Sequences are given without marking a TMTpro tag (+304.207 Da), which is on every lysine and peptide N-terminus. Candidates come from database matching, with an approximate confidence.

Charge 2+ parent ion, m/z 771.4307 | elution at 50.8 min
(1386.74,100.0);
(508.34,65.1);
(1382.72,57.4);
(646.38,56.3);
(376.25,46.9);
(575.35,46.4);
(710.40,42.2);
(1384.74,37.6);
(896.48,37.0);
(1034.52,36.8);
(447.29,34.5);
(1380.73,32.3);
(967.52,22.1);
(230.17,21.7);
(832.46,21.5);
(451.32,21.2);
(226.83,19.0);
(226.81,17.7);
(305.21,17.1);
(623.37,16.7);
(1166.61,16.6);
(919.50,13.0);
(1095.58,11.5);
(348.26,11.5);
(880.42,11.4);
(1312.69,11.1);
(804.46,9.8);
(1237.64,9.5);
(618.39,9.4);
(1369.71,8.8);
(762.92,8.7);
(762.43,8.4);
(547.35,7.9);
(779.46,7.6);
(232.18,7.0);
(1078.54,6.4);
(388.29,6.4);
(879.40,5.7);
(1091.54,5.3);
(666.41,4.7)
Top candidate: AAQAWSDGK (99%)
Calculated monoisotopic mass: 1540.8495 Da | Explained intensity: 62% | Cleavages seen: 8 of 8 | Stretches of unproven order: none
Peak annotations: cleaved tag (305.21), a1 (348.26), b1 (376.25), b2 (447.29), y1 (451.32), y2 (508.34), a3 (547.35), b3 (575.35), a4 (618.39), y3 (623.37), b4 (646.38), y4 (710.40), precursor-H2O^2+ (762.43), precursor-NH3^2+ (762.92), a5 (804.46), b5 (832.46), y5 (896.48), b6 (919.50), y6 (967.52), b7 (1034.52), y7-NH3 (1078.54), b8 (1091.54), y7 (1095.58), y8 (1166.61)

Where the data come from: Proteolysis was carried out with trypsin. Instrument for these spectra: Orbitrap Fusion Lumos.